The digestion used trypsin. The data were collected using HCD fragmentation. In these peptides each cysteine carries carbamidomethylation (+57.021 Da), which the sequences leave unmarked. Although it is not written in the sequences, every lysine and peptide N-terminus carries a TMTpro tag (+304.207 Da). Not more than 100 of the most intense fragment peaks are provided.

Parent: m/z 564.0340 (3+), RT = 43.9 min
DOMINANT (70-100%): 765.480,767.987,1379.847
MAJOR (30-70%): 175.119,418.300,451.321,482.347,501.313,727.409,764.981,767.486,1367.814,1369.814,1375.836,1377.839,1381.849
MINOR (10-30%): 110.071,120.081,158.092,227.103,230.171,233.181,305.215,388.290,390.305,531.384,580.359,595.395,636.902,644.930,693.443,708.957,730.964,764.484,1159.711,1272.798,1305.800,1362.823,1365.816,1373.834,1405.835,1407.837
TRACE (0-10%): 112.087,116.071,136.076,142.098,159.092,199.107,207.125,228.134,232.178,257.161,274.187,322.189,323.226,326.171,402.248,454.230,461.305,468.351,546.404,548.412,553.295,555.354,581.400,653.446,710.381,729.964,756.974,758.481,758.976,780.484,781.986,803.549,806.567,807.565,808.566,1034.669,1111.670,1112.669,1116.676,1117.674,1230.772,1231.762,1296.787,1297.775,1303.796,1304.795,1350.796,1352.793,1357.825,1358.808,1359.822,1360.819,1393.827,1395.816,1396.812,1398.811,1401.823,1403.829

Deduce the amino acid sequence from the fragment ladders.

The 3+ precursor ion, m/z 564.0340, has neutral mass 1689.080 Da.

Here is the y series, read from the C-terminus and starting from water plus a proton (19.018):
y1 175.119: +156.101 = R
y2 274.187: +99.068 = V
y3 402.248: +128.061 = Q
y4 501.313: +99.065 = V
y6 727.409: +226.096 = a gap consistent with E + P
y7 1159.711: +432.302 = K(+304.21)
y8 1272.798: +113.087 = L/I
MH+ minus the last y ion: 417.29 = L/I with the terminal +304.21

b series (read from the N-terminus; start 1.007, a proton):
b1 418.300: +417.293 = L/I with the terminal +304.21
b2 531.384: +113.084 = L/I

So far the sequence reads LLK[226.096]VQVR, with masses in place of the unread parts. I and L are not distinguished.

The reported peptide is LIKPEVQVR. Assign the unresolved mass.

- PE: calculated 226.095, observed 226.096
Peptide mass: 1689.080 Da (calculated).

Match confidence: 0.99
Annotation: y1 (175.12); y2 (274.19); y3 (402.25); y4 (501.31); y6 (727.41); y7 (1159.71); y7^2 (580.36); y8 (1272.80); y8^2 (636.90); b1 (418.30); b2 (531.38); b3^2 (482.35); b5^2 (595.40); b6^2 (644.93); b7^2 (708.96); y1-NH3 (158.09); y2-NH3 (257.16); y6-NH3 (710.38); a1 (390.31); PEV internal (326.17); PEVQ internal (454.23); PEVQV internal (553.30); imm R-NH3 (112.09); whole tag (305.22)